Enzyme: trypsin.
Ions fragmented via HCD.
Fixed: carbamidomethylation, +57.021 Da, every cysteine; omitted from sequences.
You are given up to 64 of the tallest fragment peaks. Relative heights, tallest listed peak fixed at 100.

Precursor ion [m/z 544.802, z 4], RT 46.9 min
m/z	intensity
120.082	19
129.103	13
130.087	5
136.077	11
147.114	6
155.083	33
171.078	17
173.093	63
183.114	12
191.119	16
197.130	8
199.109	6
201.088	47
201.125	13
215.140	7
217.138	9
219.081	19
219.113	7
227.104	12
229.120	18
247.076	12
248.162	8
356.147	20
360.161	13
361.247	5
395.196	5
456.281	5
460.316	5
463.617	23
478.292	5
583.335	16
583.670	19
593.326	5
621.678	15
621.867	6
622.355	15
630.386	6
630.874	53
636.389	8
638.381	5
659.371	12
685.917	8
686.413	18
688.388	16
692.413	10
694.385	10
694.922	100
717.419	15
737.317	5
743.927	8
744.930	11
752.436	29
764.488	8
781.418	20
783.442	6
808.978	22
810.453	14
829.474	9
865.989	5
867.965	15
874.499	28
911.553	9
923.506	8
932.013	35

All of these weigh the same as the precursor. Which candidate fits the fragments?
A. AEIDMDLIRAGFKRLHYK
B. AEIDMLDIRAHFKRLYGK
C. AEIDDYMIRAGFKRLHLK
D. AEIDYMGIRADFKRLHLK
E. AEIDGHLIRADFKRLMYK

B, i.e. AEIDMLDIRAHFKRLYGK. Matched b and y ions by option: 11 for A, 16 for B, 7 for C, 7 for D and 7 for E.

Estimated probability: 99%
Peak identities: 120.082 = imm(F) | 129.103 = y1-H2O | 130.087 = y1-NH3 | 136.077 = imm(Y) | 147.114 = y1 | 173.093 = a2 | 201.088 = b2 | 201.125 = ID-CO internal | 219.081 = DM-CO internal | 229.120 = ID internal | 247.076 = DM internal | 360.161 = IDM internal | 456.281 = y7++ | 463.617 = y11+++ | 478.292 = IRAH internal | 583.335 = y14+++ | 583.670 = y14+++ isotope | 621.678 = y15+++ | 636.389 = y5 | 638.381 = y10++ | 659.371 = y16+++ | 686.413 = y11-NH3++ | 694.922 = y11++ | 743.927 = y12-NH3++ | 752.436 = y12++ | 764.488 = y6 | 808.978 = y13++ | 865.989 = y14-NH3++ | 874.499 = y14++ | 911.553 = y7 | 923.506 = y15-NH3++ | 932.013 = y15++